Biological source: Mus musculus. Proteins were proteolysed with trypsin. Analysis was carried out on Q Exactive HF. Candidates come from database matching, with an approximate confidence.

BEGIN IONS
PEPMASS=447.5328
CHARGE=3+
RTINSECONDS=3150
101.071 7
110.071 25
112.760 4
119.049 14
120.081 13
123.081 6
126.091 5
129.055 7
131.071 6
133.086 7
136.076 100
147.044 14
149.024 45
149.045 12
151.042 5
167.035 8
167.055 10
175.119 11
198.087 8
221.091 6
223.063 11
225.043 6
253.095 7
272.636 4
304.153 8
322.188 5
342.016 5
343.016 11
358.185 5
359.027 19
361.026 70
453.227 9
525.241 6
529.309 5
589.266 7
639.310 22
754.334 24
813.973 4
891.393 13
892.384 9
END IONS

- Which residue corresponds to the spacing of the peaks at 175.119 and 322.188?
  The peaks are 147.069 apart, matching phenylalanine (F) with residue mass 147.068.

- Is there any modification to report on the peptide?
  No modifications to list.

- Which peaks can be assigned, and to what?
  175.119  y1 +R
322.188  y2 +F
453.227  y3 +M
639.310  y4 +W
754.334  y5 +D
891.393  y6 +H
525.241  y8(2+) +SA
589.266  y10(2+) +GA
221.091  b2 +YG
253.095  internal-HD
110.071  imm(H)
120.081  imm(F)
136.076  imm(Y)

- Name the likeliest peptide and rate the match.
  1. YGASAHDWMFR	99%

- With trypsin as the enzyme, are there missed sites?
  None present.

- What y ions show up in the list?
  y1, y2, y3, y4, y5, y6, y8 and y10.

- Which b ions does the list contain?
  b2.

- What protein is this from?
  Branched-chain-amino-acid aminotransferase, mitochondrial (Bcat2, O35855), residues 382 to 392.